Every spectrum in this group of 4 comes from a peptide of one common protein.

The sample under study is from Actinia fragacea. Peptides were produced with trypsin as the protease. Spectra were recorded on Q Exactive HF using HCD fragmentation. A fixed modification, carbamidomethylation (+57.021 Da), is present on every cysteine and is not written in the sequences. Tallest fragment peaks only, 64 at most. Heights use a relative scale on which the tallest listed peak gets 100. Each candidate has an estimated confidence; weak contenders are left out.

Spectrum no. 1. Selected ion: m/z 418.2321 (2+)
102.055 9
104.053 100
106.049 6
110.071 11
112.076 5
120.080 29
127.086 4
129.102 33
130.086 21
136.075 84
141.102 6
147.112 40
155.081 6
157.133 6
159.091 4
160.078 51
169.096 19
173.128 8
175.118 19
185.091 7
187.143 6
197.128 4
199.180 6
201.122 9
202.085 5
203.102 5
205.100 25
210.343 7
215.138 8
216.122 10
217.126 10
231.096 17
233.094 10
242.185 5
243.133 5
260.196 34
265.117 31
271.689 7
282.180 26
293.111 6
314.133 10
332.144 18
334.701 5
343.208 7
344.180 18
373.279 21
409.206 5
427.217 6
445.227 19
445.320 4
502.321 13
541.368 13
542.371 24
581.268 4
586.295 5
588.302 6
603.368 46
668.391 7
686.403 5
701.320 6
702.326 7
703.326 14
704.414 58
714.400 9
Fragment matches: 147.112: y1, 260.196: y2, 373.279: y3, 502.321: y4, 603.368: y5, 704.414: y6, 233.094: b2, 129.102: y1-H2O, 130.086: y1-NH3, 242.185: y2-H2O, 686.403: y6-H2O, 205.100: a2, 314.133: internal-TTE-H2O, 332.144: internal-TTE, 344.180: internal-TEL, 445.227: internal-TTEL, 102.055: imm E, 104.053: imm M
Top hit: MTTELLK
Match confidence: 99%
Other candidates: none

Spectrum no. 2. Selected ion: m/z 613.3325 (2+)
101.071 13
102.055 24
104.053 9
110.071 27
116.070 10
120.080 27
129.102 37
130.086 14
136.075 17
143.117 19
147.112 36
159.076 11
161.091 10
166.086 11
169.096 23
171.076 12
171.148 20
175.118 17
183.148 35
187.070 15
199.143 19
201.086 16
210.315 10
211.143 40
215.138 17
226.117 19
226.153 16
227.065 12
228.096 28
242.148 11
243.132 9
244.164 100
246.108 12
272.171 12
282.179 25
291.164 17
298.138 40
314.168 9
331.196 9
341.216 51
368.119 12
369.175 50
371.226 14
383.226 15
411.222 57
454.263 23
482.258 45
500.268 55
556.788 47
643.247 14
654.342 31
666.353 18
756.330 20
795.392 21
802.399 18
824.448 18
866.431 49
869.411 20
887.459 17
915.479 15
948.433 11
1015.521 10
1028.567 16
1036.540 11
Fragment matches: 147.112: y1, 244.164: y2, 887.459: y7, 1015.521: y8, 556.788: y9 2+, 211.143: b2, 756.330: b6, 869.411: b7, 129.102: y1-H2O, 130.086: y1-NH3, 226.153: y2-H2O, 183.148: a2, 643.247: internal-PQCQE, 101.071: imm Q, 102.055: imm E
Top hit: IPQCQELLPK
Match confidence: 99%
Other candidates: none

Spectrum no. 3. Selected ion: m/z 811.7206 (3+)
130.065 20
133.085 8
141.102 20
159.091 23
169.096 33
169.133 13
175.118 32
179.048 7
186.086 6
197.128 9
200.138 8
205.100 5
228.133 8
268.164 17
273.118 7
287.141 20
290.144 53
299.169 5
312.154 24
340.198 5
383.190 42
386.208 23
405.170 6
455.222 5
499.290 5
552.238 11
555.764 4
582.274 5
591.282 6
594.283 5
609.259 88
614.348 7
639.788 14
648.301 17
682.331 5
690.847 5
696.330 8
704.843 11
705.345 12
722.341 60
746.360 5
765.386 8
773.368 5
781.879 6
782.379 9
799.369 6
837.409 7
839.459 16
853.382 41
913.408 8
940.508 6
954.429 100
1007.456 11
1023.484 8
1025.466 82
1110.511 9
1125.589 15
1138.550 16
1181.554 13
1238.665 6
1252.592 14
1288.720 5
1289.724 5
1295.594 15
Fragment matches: 175.118: y1, 290.144: y2, 405.170: y3, 552.238: y4, 609.259: y5, 722.341: y6, 853.382: y7, 954.429: y8, 1025.466: y9, 1138.550: y10, 1252.592: y11, 169.096: b2, 268.164: b3, 383.190: b4, 594.283: b6, 837.409: b8, 1023.484: b9, 1110.511: b10, 555.764: b10 2+, 1181.554: b11, 591.282: b11 2+, 1295.594: b12, 648.301: b12 2+, 704.843: b13 2+, 273.118: y2-NH3, 1007.456: y9-H2O, 582.274: b11-H2O 2+, 639.788: b12-NH3 2+, 696.330: b13-NH3 2+, 781.879: b15-H2O 2+, 141.102: a2, 169.133: internal-PV-CO, 186.086: internal-AN, 197.128: internal-PV, 200.138: internal-NL-CO, 228.133: internal-NL, 299.169: internal-ANL, 312.154: internal-PVD, 340.198: internal-PNK, 455.222: internal-DPNK, 159.091: imm W, 705.345: b13 2+ 13C, 782.379: b15-H2O 2+ 13C
Top hit: APVDPNKDWSANLATMLGFDDR
Match confidence: 99%
Other candidates: none

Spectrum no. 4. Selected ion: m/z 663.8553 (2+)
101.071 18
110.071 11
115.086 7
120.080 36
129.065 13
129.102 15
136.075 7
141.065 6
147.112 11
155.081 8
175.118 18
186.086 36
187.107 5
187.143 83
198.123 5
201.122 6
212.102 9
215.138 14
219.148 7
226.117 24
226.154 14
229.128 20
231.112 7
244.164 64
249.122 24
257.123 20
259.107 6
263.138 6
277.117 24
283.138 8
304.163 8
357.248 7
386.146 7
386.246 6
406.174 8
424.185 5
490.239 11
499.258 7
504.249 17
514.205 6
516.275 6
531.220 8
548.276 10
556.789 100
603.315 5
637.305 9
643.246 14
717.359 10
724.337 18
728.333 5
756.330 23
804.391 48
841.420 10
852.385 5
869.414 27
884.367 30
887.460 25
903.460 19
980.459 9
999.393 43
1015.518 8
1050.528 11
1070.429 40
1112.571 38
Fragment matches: 147.112: y1, 244.164: y2, 357.248: y3, 887.460: y7, 1015.518: y8, 1112.571: y9, 556.789: y9 2+, 215.138: b2, 728.333: b6, 129.102: y1-H2O, 226.154: y2-H2O, 499.258: y8-H2O 2+, 548.276: y9-NH3 2+, 187.143: a2, 386.146: internal-PQC, 514.205: internal-PQCQ, 531.220: internal-CQEL, 643.246: internal-PQCQE, 756.330: internal-PQCQEL, 101.071: imm Q
Top hit: TIPQCQELLPK
Match confidence: 99%
Other candidates: none

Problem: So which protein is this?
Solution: Citrate synthase (LOC116294454, A0A6P8HZ75, Actinia tenebrosa).

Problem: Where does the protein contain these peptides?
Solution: TIPQCQELLPK (105-115), IPQCQELLPK (106-115), APVDPNKDWSANLATMLGFDDR (235-256), MTTELLK (459-465).

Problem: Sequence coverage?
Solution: 40 of 470 residues covered (9%).